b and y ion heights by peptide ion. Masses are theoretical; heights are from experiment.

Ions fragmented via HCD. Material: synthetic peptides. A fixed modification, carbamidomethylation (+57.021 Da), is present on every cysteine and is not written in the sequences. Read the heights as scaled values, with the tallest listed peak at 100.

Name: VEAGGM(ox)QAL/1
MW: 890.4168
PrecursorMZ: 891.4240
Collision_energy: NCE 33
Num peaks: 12
132.102 47 y1
229.118 78 b2
300.155 41 b3
331.198 65 y3
357.177 26 b4
414.198 46 b5
478.233 49 y4
561.234 100 b6
592.276 19 y6
663.313 43 y7
689.292 68 b7
760.329 55 b8

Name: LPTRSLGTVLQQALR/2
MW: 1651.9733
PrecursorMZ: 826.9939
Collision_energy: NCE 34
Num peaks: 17
175.119 10 y1
211.144 1 b2
288.203 1 y2
468.293 2 b4
583.848 1 b11 2+
647.878 1 b12 2+
671.402 1 y12 2+
728.441 2 y6
826.478 10 b8
827.510 100 y7
925.547 3 b9
985.579 7 y9
1038.631 3 b10
1098.663 3 y10
1166.689 2 b11
1185.695 7 y11
1478.869 2 b14

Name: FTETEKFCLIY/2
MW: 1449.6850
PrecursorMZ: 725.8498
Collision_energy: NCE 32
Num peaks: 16
182.081 100 y1
249.123 75 b2
295.165 60 y2
378.166 14 b3
479.214 17 b4
522.229 10 b8 2+
608.256 20 b5
635.313 14 b10 2+
736.351 27 b6
843.443 13 y6
883.420 48 b7
1043.450 91 b8
1073.534 11 y8
1156.534 99 b9
1202.576 10 y9
1269.618 9 b10